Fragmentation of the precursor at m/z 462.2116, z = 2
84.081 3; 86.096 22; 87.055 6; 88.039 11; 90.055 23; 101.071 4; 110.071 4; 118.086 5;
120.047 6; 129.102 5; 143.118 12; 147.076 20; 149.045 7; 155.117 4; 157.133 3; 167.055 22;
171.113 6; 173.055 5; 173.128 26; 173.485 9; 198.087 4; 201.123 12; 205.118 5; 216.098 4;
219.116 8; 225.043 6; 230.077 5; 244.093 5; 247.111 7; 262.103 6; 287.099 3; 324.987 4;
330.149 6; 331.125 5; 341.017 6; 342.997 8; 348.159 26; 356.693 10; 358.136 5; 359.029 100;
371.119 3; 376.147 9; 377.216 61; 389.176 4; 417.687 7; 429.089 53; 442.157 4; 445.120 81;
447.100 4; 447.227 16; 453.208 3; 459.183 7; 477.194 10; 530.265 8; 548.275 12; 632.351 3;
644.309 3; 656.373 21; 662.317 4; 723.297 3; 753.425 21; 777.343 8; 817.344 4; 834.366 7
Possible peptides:
#1 SLM(ox)VTNDGA 99%
PTMs: oxidation on M3 | Calculated monoisotopic mass: 922.4066 Da | Precursor mass error: +2.2 ppm | Matched intensity: 34% | Backbone bonds with an ion: 7 of 8 | Species: Homo sapiens
Fragment matches: {"86.10": "immonium L/I", "87.06": "immonium N", "88.04": "immonium D", "90.06": "y1", "147.08": "y2", "173.13": "a2", "201.12": "b2", "244.09": "y3-H2O", "262.10": "y3", "287.10": "internal NDG", "330.15": "b3-H2O", "331.13": "internal TND", "348.16": "b3", "358.14": "y4-H2O", "376.15": "y4", "447.23": "b4", "453.21": "p-H2O^2+", "459.18": "y5-H2O", "477.19": "y5", "530.27": "b5-H2O", "548.28": "b5", "644.31": "b6-H2O", "662.32": "b6", "723.30": "y7", "777.34": "b7", "817.34": "b8-NH3", "834.37": "b8"}

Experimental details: Sample organism: Homo sapiens. Sample details: run type: fraction series; strain: SK-N-MC expressing HLA-A*02:01; material: cells; health: Ewing sarcoma; treatment: interferon gamma; dose: 100 IU/mL; time: 24 h; extract: HLA class I peptides (bb7.2 immunoprecipitation); fraction: 2. Data were acquired on peptides that had not been treated with a protease. Run on Orbitrap Fusion, fragmented with HCD.